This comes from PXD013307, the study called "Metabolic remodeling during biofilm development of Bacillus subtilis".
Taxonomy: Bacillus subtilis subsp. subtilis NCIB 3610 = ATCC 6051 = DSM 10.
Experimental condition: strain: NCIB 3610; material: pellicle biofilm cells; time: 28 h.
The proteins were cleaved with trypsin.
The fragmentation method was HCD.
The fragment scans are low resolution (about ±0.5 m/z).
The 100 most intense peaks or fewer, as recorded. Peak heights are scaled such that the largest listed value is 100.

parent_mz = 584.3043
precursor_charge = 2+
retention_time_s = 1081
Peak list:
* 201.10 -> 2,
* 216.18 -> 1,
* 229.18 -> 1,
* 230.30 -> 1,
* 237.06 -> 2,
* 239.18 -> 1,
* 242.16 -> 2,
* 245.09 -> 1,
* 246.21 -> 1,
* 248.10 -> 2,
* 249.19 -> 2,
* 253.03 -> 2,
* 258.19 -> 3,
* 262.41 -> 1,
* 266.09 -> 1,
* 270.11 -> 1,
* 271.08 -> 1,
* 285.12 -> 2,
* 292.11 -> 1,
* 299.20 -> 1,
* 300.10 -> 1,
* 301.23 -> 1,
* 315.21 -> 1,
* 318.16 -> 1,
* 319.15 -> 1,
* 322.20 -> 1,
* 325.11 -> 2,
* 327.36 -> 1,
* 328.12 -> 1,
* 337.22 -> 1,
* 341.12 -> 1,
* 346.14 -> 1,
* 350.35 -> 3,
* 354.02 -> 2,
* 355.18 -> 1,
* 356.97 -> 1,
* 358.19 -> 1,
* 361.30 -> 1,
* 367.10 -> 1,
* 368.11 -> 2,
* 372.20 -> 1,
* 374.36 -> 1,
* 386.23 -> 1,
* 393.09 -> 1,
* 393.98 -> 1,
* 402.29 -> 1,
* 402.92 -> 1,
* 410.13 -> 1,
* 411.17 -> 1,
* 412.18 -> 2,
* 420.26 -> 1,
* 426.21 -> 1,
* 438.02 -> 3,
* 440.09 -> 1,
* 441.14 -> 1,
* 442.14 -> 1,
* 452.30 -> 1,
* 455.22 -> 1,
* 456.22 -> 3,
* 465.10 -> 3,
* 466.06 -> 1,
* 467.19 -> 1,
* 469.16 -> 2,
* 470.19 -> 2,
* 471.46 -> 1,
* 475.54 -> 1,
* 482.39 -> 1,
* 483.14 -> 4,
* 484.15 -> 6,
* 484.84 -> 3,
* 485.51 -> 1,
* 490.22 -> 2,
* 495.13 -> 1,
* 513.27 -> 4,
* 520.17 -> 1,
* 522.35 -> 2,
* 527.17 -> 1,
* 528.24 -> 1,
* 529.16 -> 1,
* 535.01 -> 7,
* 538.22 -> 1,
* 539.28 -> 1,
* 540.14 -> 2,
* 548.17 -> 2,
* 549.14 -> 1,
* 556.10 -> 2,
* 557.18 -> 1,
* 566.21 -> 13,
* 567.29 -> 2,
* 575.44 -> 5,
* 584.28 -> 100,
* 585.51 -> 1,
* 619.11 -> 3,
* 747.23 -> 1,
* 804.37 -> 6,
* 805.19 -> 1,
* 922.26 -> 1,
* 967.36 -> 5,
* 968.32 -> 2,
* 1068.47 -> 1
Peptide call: VTYGKEEVSR
Match confidence: 0.99
Formula: C50H82N14O18
Calculated mass: 1166.5932 Da
Precursor mass error: +0.8 ppm
Bond coverage: 7 of 9
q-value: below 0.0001
Source protein: Cell division protein FtsX (ftsX, O34876)
What each peak is: 201.10 b_2, 245.09 y_2-NH3, 346.14 b_3-H2O, 361.30 y_3, 374.36 y_6^2, 393.09 a_4, 484.15 y_8^2, 490.22 y_4, 535.01 y_9^2, 575.44 prec-H2O^2, 619.11 y_5, 747.23 y_6, 804.37 y_7, 805.19 y_7 isotope, 967.36 y_8, 968.32 y_8 isotope, 1068.47 y_9